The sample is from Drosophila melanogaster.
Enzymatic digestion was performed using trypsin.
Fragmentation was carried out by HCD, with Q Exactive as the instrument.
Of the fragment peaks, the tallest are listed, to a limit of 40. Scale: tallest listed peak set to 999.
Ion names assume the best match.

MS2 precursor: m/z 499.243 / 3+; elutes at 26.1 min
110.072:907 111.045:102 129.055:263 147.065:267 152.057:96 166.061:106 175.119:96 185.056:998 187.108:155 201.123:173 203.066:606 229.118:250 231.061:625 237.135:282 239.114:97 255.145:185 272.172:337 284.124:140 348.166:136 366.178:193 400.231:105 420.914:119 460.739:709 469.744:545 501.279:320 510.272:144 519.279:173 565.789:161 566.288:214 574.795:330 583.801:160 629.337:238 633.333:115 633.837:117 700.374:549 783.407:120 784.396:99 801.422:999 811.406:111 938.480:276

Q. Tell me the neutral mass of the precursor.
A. M = (m/z − 1.00728) × 3 = 1494.707 Da.

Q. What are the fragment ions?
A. y7 (801.422), imm H (110.072), y8-H2O^2+ (460.739), b2 (231.061), a2 (203.066), y6 (700.374), y8^2+ (469.744), y2 (272.172), y10-H2O^2+ (574.795), y4 (501.279), int(VH) (237.135), y8 (938.480), int(VE) (229.118), y5 (629.337), int(EVH) (366.178), y2-NH3 (255.145), y9^2+ (519.279), int(VE-CO) (201.123), y10^2+ (583.801), y9-H2O^2+ (510.272), int(EVH-H2O) (348.166), y7-H2O (783.407), y11^2+ 13C (633.837), y11^2+ (633.333), y3 (400.231), y7-NH3 (784.396), int(HT) (239.114), y1 (175.119)

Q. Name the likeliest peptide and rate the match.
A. DDVEVHTAQTQPR (prob. 99%)

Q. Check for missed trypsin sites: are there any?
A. None were missed.

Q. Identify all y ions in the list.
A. y1, y2, y3, y4, y5, y6, y7, y8, y9, y10 and y11.